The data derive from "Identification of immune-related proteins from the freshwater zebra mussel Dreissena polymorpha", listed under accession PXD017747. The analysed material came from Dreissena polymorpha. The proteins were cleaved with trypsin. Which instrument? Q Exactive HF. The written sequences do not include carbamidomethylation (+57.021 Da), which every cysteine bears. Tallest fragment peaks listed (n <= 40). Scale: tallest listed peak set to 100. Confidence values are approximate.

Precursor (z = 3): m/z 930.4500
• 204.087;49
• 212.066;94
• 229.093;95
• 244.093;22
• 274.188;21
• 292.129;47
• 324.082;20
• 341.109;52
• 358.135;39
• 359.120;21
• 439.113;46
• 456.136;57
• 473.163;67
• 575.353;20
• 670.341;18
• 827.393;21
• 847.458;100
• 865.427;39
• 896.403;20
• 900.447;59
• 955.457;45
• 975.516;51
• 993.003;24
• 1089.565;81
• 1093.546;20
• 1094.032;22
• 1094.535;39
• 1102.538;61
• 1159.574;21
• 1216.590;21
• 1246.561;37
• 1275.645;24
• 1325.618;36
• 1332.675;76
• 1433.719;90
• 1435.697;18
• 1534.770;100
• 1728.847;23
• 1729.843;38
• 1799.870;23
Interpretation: NNEDIGYAIAGHTTGWNQGSQTTVVR - 99%
Calculated monoisotopic mass: 2788.3165 Da | Intensity explained: 79% | Bond coverage: 15 of 25 | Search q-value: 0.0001 | Protein match: C1q domain-containing protein (DPMN_099130, A0A9D4LEB7) | Taxon: Dreissena polymorpha
Identified fragments:
• 204.087;49 ?
• 212.066;94 b2-NH3
• 229.093;95 b2
• 244.093;22 internal NE
• 274.188;21 y2
• 292.129;47 internal GYA
• 324.082;20 ?
• 341.109;52 b3-NH3
• 358.135;39 b3
• 359.120;21 internal NED
• 439.113;46 ?
• 456.136;57 b4-NH3
• 473.163;67 b4
• 575.353;20 y5
• 670.341;18 ?
• 827.393;21 y15-H2O(2+)
• 847.458;100 y8
• 865.427;39 ?
• 896.403;20 ?
• 900.447;59 y17(2+)
• 955.457;45 ?
• 975.516;51 y9
• 993.003;24 ?
• 1089.565;81 y10
• 1093.546;20 y21-H2O(2+)
• 1094.032;22 y21-NH3(2+)
• 1094.535;39 y21-NH3(2+) isotope
• 1102.538;61 y21(2+)
• 1159.574;21 ?
• 1216.590;21 y23(2+)
• 1246.561;37 ?
• 1275.645;24 y11
• 1325.618;36 ?
• 1332.675;76 y12
• 1433.719;90 y13
• 1435.697;18 ?
• 1534.770;100 y14
• 1728.847;23 y16
• 1729.843;38 y16 isotope
• 1799.870;23 y17